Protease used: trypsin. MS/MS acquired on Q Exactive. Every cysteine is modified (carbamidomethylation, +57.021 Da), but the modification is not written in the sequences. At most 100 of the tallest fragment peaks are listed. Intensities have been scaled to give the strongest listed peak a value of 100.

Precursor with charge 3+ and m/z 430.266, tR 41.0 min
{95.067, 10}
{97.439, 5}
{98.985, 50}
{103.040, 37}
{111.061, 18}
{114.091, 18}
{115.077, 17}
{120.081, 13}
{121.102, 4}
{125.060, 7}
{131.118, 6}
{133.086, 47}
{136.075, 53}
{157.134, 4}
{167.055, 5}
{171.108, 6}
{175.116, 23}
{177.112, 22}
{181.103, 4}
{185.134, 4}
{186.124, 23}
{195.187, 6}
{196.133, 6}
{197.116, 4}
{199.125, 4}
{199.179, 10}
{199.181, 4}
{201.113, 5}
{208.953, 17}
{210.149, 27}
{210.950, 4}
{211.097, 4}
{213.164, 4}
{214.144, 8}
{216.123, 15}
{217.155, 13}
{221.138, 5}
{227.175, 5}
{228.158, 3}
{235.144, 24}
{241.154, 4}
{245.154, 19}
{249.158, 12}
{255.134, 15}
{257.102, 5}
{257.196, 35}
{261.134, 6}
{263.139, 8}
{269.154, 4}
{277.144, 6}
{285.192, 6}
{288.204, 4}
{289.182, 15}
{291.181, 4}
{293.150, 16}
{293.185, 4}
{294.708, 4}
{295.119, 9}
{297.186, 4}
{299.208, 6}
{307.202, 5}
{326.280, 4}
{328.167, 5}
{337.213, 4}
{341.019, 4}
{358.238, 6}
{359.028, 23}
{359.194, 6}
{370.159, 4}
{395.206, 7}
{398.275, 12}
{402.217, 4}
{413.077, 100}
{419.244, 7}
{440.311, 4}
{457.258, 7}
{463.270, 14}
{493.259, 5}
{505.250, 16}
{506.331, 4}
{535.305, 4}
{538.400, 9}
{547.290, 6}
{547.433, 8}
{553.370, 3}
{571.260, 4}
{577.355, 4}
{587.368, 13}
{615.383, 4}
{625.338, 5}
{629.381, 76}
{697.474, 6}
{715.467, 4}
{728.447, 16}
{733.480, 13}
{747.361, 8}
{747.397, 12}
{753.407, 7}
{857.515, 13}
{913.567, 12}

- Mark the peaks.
  136.075,Imm-Y
235.144,a2
263.139,b2
288.204,y2
402.217,y3-NH3
419.244,y3
629.381,y5
728.447,y6
913.567,y8

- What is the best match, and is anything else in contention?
  VYIGKVPIMLR
Match probability: 0.99
Other contenders: none

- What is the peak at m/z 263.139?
  Ion: b2. m/z: 263.139. Corresponds to the first 2 residues (VY), charge 1+.

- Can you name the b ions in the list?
  b2.